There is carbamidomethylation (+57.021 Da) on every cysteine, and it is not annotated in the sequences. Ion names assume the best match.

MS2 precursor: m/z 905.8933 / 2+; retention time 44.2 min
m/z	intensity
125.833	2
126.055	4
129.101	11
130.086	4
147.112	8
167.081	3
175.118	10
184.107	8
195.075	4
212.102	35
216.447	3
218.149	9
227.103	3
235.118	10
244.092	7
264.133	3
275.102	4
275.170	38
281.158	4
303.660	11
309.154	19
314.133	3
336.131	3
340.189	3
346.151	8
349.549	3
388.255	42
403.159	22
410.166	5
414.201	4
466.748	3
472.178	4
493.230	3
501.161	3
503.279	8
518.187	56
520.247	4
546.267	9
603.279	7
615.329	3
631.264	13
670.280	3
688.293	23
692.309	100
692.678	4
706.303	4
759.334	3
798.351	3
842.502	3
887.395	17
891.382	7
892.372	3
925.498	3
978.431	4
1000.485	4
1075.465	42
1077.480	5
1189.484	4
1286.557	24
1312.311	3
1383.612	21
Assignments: no assignments
First choice: not identified
Precursor neutral mass: 1809.772 Da

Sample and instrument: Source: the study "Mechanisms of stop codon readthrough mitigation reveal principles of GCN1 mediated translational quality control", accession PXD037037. Species in the dataset: Caenorhabditis elegans and Homo sapiens. Digested with trypsin. Setup: Q Exactive HF, HCD.